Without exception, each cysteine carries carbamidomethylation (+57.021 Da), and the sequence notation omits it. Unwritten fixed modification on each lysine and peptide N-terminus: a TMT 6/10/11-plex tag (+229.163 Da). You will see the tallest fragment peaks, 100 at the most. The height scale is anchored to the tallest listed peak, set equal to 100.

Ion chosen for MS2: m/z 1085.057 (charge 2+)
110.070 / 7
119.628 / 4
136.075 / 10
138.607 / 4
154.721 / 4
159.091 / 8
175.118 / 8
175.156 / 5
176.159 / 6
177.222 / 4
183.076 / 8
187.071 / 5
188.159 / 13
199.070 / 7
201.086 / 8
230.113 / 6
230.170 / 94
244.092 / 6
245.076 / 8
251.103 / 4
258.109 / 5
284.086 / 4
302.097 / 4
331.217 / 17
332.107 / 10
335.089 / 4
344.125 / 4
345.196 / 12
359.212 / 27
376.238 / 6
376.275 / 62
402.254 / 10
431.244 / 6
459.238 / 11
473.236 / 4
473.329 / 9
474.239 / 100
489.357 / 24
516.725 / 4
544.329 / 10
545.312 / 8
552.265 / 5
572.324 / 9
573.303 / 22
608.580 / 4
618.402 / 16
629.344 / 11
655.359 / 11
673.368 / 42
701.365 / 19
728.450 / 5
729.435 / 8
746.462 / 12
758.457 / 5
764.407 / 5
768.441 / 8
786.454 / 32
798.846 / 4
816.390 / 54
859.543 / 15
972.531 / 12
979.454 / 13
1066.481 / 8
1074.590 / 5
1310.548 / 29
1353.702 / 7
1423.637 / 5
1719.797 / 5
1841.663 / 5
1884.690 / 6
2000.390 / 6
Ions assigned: 136.075: immonium Y; 230.113: QE-CO internal; 230.170: tag ion; 244.092: QD internal; 245.076: ED internal; 251.103: YS internal; 258.109: QE internal; 331.217: a1; 332.107: SED internal; 359.212: b1; 376.275: y1; 474.239: b2; 489.357: y2; 545.312: a3; 573.303: b3; 618.402: y3; 673.368: a4; 701.365: b4; 728.450: y4-H2O; 729.435: y4-NH3; 746.462: y4; 816.390: b5; 859.543: y5; 979.454: b6; 1066.481: b7; 1310.548: b9; 1353.702: y9; 1423.637: b10
Candidates, best first:
* EDVQDYSEDLQEIK 0.99
Mods: only the fixed ones
Molecular formula: C88[13C]8H151N19[15N]2O35
Calculated monoisotopic mass: 2168.0891 Da
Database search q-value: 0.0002
Taxon: Homo sapiens
Residues whose order the peaks leave open: E8-D9

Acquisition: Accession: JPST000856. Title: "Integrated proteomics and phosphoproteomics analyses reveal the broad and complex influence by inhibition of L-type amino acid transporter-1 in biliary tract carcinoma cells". The sample under study is from Homo sapiens. Experimental condition: strain: KKU-100; material: biliary tract cancer cells; extract: whole proteome. Digestion was done with trypsin. The data come from Q Exactive.